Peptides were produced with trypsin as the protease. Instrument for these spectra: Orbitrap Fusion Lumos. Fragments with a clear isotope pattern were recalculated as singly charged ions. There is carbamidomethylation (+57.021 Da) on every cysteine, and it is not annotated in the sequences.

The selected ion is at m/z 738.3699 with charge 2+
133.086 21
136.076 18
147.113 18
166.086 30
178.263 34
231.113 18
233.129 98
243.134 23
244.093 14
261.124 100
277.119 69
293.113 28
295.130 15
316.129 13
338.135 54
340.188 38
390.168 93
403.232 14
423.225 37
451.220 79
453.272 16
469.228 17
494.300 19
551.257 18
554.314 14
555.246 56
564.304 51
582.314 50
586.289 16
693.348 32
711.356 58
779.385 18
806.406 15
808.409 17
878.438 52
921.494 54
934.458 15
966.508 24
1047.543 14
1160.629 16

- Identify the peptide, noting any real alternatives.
  EPELLEPIPYEF (99%)

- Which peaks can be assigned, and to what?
  166.086 (y1), 295.130 (y2), 555.246 (y4), 469.228 (b4), 582.314 (b5), 711.356 (b6), 808.409 (b7), 921.494 (b8), 277.119 (y2-H2O), 338.135 (b3-H2O), 451.220 (b4-H2O), 564.304 (b5-H2O), 693.348 (b6-H2O), 233.129 (PY-CO internal), 243.134 (EL internal), 261.124 (PY internal), 293.113 (YE internal), 340.188 (PEL internal), 390.168 (PYE internal), 453.272 (PELL internal), 136.076 (immonium Y)

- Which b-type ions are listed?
  b4, b5, b6, b7 and b8.